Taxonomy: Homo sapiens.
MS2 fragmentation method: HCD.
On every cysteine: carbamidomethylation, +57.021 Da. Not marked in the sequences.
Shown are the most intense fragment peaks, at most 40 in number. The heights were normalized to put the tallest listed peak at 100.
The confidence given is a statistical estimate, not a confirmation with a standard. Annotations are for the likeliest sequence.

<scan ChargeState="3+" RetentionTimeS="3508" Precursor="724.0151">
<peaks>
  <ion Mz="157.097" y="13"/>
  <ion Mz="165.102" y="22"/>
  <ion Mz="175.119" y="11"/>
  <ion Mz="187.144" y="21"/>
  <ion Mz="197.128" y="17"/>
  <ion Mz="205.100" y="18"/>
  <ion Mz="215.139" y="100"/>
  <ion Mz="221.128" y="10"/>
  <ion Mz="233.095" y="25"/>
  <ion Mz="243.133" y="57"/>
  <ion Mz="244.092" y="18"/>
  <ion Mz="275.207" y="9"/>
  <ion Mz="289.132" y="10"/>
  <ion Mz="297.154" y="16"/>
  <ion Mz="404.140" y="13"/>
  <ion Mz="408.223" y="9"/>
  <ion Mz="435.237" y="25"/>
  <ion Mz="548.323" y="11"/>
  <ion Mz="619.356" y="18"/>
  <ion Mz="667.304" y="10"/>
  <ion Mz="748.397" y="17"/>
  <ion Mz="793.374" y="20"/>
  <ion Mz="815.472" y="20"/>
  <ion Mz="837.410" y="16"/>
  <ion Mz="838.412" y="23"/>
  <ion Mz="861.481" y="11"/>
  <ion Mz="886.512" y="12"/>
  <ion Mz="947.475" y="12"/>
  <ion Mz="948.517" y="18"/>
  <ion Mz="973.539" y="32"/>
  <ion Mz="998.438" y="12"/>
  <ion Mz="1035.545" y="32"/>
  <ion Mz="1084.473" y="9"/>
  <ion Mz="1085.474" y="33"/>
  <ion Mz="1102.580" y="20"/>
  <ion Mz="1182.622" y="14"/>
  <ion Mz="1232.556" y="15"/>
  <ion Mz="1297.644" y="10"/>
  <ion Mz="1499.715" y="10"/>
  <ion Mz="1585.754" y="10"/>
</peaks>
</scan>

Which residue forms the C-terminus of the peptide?
K = lysine.

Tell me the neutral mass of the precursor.
2169.023 Da, calculated as (m/z − 1.00728) × 3.

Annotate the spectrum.
215.14 is a2, 243.13 is b2, 1035.55 is y9, 435.24 is y3, 793.37 is y14++, 948.52 is y8, 619.36 is y5, 244.09 is internal-EGG, 748.40 is y6, 1182.62 is y10, 157.10 is internal-GV, 404.14 is internal-SSND, 548.32 is y4, 861.48 is y7, 1297.64 is y11, 1585.75 is y14, 289.13 is internal-CK, 275.21 is y2

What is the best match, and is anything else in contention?
* LEEGGVSSNDFSSLEALCKK - 99%

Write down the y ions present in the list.
y2, y3, y4, y5, y6, y7, y8, y9, y10, y11 and y14.

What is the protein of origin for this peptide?
Threonine--tRNA ligase 1, cytoplasmic (TARS1, P26639), residues 189 to 208.

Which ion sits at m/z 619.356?
Assignment for m/z 619.356: y5, i.e. the last 5 residues (ALCKK), charge 1+.